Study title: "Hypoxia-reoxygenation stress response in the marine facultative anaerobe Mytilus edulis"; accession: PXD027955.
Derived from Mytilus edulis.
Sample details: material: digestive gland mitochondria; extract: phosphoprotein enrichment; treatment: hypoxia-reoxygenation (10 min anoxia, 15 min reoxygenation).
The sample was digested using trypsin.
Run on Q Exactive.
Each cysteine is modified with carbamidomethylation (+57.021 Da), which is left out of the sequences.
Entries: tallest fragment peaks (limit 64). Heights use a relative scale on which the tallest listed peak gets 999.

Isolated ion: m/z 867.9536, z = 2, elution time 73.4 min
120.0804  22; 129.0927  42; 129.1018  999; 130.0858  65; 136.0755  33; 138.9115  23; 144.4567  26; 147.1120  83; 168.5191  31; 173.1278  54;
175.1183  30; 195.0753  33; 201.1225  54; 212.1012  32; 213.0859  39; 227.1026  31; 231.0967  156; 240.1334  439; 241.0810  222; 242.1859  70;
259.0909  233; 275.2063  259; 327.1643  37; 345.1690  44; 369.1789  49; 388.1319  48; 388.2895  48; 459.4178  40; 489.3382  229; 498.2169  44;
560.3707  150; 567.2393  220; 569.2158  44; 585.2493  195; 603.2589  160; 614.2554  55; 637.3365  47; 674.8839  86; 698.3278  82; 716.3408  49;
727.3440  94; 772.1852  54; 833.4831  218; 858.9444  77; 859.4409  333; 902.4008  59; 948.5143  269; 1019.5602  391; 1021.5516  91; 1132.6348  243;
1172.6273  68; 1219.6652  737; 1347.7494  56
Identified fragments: y1 +K 147.1120, y2 +K 275.2063, y3 +L 388.2895, y4 +T 489.3382, y5 +A 560.3707, y7 +CI 833.4831, y8 +D 948.5143, y9 +A 1019.5602, y10 +I 1132.6348, y11 +S 1219.6652, y12 +K 1347.7494, b2 +EE 259.0909, b3 +E 388.1319, b5 +KS 603.2589, b6 +I 716.3408, b8 +AD 902.4008, y1-H2O 129.1018, y1-NH3 130.0858, b2-H2O 241.0810, b4-H2O 498.2169, b5-H2O 585.2493, b6-H2O 698.3278, a2 231.0967, prec-H2O++ 858.9444, prec-NH3++ 859.4409, int. SI-CO 173.1278, int. SI 201.1225, int. LK 242.1859
Proposed sequence: EEEKSIADCIATLKK (confidence 0.99)
Intensity explained: 77%
Source protein: ATP synthase subunit b (MEDL_26226, A0A8S3S1F7)
Measured neutral mass: 1733.893 Da
Stretches of unproven order: C9-I10